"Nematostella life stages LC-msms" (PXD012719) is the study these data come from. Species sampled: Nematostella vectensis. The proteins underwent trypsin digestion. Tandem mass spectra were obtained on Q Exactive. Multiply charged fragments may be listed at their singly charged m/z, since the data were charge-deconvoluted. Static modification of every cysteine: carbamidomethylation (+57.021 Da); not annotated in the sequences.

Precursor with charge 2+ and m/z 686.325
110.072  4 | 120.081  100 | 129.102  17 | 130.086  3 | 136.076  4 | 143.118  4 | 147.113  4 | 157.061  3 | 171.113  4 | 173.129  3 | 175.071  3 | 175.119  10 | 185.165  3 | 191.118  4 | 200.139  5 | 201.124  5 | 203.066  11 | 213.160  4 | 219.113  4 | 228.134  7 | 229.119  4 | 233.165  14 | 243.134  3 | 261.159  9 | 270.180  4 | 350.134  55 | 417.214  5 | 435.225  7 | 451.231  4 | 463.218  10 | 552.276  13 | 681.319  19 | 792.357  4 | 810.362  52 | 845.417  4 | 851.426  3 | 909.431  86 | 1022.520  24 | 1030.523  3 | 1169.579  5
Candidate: SDFIVEETFER
Estimated confidence: 99%
PTMs: none
Chemical formula: C61H90N14O22
Share of listed intensity explained: 83%
From protein: Lipocalin/cytosolic fatty-acid binding domain-containing protein (NEMVEDRAFT_v1g170611, A7SH61)
Observed mass: 1370.635 Da
Termini: one end was not made by the enzyme
Order taken from the database: S1-D2, F9-E10
Fragment matches:
- 175.12: y1
- 451.23: y3
- 552.28: y4
- 681.32: y5
- 810.36: y6
- 909.43: y7
- 1022.52: y8
- 1169.58: y9
- 203.07: b2
- 350.13: b3
- 463.22: b4
- 792.36: y6-H2O
- 175.07: a2
- 435.23: a4
- 185.17: internal-IV-CO
- 201.12: internal-VE-CO
- 213.16: internal-IV
- 229.12: internal-VE
- 233.17: internal-FI-CO
- 261.16: internal-FI
- 120.08: immonium F